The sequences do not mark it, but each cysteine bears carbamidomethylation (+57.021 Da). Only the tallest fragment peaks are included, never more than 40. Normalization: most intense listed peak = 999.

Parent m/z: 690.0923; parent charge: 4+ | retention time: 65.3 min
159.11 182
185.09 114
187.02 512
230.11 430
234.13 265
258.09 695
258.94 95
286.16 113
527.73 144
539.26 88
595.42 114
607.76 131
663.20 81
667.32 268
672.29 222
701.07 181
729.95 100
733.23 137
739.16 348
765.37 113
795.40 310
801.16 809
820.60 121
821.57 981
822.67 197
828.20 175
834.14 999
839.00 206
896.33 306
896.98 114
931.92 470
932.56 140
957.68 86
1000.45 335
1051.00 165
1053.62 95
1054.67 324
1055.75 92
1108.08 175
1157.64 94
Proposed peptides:
  AWVWNTHADFADECPK(+8.01)PELLAIR(+10.01): very strong, 99%
Molecular formula: C113[13C]12H183N27[15N]6O35S | Taxon: Homo sapiens | Measured neutral mass: 2756.340 Da | Stretches of unproven order: A1-W2, A8-D9, P17-E18, L19-I22
Ion assignments:
159.11 182 imm W
185.09 114 y1
187.02 512 unknown
230.11 430 a2
234.13 265 unknown
258.09 695 b2
258.94 95 unknown
286.16 113 unknown
527.73 144 unknown
539.26 88 unknown
595.42 114 y5
607.76 131 y10 2+
663.20 81 unknown
667.32 268 unknown
672.29 222 y11 2+
701.07 181 y18 3+
729.95 100 y12 2+
733.23 137 unknown
739.16 348 y19 3+
765.37 113 y13 2+
795.40 310 unknown
801.16 809 y20 3+
820.60 121 unknown
821.57 981 y7
822.67 197 y7 M+1
828.20 175 unknown
834.14 999 y21 3+
839.00 206 y14 2+
896.33 306 y15 2+ or y22 3+
896.98 114 unknown
931.92 470 y16 2+
932.56 140 unknown
957.68 86 y8
1000.45 335 y17 2+
1051.00 165 y18 2+
1053.62 95 unknown
1054.67 324 y9
1055.75 92 y9 M+1
1108.08 175 y19 2+
1157.64 94 unknown

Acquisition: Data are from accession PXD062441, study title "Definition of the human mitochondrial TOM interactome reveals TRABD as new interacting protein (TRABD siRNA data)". The sample analysed here came from Homo sapiens. The sample: strain: HEK293 Flp-In T-REx; material: whole cell lysate; medium: SILAC DMEM high glucose with 10% dialyzed FBS; time: 72 h after siRNA transfection; silac mix: TRABD siRNA versus non-targeting siRNA. The proteins had been digested by trypsin. Instrument: Orbitrap Ascend, HCD. Fragment masses are of low resolution, good to about 0.5 m/z.